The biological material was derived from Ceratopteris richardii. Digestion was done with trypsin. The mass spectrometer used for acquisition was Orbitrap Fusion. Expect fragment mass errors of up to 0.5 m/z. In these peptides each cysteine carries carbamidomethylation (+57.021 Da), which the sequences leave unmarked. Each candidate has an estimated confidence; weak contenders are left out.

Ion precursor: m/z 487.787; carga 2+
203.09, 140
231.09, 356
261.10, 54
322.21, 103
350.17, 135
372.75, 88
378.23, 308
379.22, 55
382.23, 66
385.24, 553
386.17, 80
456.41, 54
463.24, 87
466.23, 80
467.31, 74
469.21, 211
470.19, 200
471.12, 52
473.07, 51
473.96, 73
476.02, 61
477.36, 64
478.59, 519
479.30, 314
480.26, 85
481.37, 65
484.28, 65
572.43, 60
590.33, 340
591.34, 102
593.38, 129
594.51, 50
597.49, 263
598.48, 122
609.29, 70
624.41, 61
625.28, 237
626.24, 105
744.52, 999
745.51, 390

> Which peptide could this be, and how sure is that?
TEFLVPLR
Confidence: 0.99

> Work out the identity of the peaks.
a2 (203.09); b2 (231.09); a3 (350.17); y6^2 (372.75); b3 (378.23); b3 13C (379.22); y3 (385.24); y3 13C (386.17); a4 (463.24); parent-18^2 (478.59); y4 (484.28); b5-18 (572.43); b5 (590.33); b5 13C (591.34); y5 (597.49); y5 13C (598.48); y6 (744.52); y6 13C (745.51)

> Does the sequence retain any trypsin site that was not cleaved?
Zero missed sites.

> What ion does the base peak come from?
At m/z 744.52: y6, corresponding to the last 6 residues (FLVPLR), charge 1+.